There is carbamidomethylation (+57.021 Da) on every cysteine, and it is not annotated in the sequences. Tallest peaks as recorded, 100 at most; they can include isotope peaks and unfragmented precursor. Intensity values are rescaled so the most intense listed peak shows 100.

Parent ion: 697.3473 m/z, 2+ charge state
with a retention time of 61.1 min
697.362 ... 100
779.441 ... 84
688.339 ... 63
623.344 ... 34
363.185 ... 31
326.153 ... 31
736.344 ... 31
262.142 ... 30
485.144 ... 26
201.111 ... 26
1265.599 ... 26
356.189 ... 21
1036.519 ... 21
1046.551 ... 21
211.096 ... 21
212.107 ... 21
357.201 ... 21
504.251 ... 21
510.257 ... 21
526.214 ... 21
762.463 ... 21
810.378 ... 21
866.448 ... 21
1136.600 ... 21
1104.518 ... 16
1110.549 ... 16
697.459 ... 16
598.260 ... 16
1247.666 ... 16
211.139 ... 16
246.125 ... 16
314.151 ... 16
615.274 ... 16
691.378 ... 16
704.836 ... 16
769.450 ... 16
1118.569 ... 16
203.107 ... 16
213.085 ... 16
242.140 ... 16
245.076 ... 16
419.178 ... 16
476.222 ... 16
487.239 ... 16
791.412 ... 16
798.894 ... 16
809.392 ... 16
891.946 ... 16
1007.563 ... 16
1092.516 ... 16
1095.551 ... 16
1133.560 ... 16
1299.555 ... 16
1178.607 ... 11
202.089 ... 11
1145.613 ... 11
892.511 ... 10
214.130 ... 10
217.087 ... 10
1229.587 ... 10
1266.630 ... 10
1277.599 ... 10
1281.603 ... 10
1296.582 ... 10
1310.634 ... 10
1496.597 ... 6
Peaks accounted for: y(2) (262.142); y(3) (363.185); y(4) (510.257); y(5) (623.344); y(7) (779.441); y(8) (892.511); y(9) (1007.563); y(10) (1136.600); b(5) (615.274); y(10)-18 (1118.569); b(4)-17 (485.144); b(8)-18 (866.448); b(11)-18 (1229.587); prec-18^2+ (688.339)
Sequence: QEEDLGVLFTDK [confident]
Mods: none
Calculated mass: 1392.6773 Da
Error: +2.0 ppm
Share of listed intensity explained: 30%
Bond coverage: 8 of 11
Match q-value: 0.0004
Residues whose order the peaks leave open: Q1-E2, G6-V7, D11-K12

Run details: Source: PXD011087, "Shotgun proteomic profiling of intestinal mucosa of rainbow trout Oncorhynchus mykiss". Taxon: Oncorhynchus mykiss. The sample: material: posterior intestinal mucosa; treatment: Yersinia ruckeri biotype 2 (A7959-11) bath exposure; time: 3 days post exposure; extract: FASP tryptic digest. The digest was prepared with trypsin. Acquired on TripleTOF 5600.